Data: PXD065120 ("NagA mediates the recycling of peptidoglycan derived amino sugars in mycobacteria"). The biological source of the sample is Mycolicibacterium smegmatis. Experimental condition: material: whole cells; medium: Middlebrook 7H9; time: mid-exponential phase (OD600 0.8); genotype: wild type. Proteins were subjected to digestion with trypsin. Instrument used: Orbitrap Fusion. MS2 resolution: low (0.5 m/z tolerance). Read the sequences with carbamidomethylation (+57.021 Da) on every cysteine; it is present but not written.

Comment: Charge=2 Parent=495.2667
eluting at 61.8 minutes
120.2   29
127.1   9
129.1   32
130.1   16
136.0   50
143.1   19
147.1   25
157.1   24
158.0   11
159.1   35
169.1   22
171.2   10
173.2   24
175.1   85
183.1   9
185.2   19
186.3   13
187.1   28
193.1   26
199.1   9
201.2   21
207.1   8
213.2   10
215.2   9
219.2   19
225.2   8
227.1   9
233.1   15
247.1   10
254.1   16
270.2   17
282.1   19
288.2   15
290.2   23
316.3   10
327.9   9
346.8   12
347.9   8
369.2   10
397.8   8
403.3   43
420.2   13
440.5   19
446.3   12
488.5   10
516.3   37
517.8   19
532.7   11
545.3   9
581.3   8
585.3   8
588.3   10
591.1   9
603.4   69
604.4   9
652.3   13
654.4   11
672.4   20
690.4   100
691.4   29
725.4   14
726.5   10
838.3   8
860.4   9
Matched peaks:
690.4 y6
175.1 y1
603.4 y5
403.3 y3
516.3 y4
159.1 a2
691.4 y6 isotope
187.1 b2
157.1 y1-H2O
290.2 y2
169.1 b2-H2O
282.1 b3-H2O
369.2 b4-H2O
860.4 y8
604.4 y5 isotope
585.3 y5-H2O
ID: EGLSSLLDR
Probability: 99%
Runners-up: none close
Share of listed intensity explained: 44% | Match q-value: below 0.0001 | Protein match: Two-component system response regulator (MSMEI_0957, I7FXE1) | Taxon: Mycolicibacterium smegmatis | Observed mass: 988.519 Da